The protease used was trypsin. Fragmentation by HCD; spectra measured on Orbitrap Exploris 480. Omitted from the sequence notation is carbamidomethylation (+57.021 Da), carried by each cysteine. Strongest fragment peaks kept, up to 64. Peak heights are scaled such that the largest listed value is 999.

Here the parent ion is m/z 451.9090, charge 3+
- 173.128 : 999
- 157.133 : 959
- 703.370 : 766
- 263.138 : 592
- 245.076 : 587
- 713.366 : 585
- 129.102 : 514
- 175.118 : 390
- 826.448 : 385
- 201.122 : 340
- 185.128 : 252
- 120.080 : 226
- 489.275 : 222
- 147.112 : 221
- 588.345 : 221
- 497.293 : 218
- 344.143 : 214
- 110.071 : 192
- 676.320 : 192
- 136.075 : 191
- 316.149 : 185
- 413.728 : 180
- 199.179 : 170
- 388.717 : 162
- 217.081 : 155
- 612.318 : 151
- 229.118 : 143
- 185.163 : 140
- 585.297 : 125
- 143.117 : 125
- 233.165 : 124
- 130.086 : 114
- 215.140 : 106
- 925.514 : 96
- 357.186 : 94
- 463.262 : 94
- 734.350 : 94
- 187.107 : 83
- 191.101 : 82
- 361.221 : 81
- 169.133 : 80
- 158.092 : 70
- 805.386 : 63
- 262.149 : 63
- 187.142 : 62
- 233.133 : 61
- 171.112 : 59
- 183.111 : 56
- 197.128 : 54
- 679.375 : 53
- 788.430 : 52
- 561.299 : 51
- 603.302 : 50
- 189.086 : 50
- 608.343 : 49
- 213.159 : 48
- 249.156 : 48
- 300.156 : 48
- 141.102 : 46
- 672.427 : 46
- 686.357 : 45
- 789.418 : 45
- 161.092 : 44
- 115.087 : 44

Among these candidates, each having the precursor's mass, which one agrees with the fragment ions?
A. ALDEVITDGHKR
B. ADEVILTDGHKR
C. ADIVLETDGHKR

A; ALDEVITDGHKR.

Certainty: 99%
Fragment assignments: 175.118: y1, 497.293: y4, 612.318: y5, 713.366: y6, 357.186: y6²⁺, 826.448: y7, 413.728: y7²⁺, 925.514: y8, 463.262: y8²⁺, 585.297: y10²⁺, 185.128: b2, 300.156: b3, 158.092: y1-NH3, 157.133: a2, 344.143: int(DEV), 110.071: Imm-H